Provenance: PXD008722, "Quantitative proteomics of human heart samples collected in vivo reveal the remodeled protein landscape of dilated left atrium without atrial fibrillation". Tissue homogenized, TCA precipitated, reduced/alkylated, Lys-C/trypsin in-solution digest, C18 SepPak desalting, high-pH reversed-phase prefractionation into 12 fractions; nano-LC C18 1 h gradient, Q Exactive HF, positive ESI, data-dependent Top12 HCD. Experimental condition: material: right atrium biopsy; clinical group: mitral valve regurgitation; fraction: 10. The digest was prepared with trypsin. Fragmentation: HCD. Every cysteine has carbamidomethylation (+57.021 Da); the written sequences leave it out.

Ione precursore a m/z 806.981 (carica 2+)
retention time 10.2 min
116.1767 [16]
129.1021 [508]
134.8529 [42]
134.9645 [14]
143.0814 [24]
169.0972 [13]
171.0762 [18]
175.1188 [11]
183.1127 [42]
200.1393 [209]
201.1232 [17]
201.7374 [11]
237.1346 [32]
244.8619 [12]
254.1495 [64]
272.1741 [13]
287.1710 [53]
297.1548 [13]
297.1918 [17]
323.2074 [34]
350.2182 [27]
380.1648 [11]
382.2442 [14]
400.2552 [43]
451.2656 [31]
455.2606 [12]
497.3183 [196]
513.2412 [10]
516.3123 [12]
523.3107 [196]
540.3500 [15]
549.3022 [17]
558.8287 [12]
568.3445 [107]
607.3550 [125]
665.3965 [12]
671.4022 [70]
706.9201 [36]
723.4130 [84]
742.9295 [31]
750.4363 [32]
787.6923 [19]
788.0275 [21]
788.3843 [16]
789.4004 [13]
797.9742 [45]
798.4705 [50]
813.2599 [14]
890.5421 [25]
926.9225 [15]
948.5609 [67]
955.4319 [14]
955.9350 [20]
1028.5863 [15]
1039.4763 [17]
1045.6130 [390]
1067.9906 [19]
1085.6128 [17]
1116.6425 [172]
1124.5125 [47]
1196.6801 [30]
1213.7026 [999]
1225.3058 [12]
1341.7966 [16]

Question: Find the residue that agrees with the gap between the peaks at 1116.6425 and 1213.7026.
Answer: A residue mass of 97.0528, that of proline (P), matches the observed gap of 97.0601.

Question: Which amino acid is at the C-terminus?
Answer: That is arginine (R).

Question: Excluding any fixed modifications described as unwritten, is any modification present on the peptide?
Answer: No, nothing to report.

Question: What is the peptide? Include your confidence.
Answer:
* LSAKPAPPKPEPKPR (98%)

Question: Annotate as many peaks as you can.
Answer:
* 1213.7026 = b12
* 1045.6130 = y9
* 200.1393 = internal-AK
* 497.3183 = y4
* 523.3107 = y9++
* 1116.6425 = b11
* 607.3550 = b12++
* 568.3445 = b6
* 723.4130 = y6
* 671.4022 = b13++
* 948.5609 = y8
* 254.1495 = b3-H2O
* 287.1710 = internal-SAK
* 798.4705 = parent-NH3++
* 797.9742 = parent-H2O++
* 400.2552 = b4
* 183.1127 = b2-H2O
* 706.9201 = y13++
* 323.2074 = internal-PPK
* 750.4363 = y14++
* 890.5421 = b9
* 201.1232 = b2
* 297.1918 = internal-AKP
* 549.3022 = internal-PPKPE
* 1341.7966 = b13
* 540.3500 = a6
* 1028.5863 = y9-NH3
* 382.2442 = b4-H2O
* 169.0972 = internal-PA
* 272.1741 = y2
* 665.3965 = b7
* 558.8287 = b11++
* 175.1188 = y1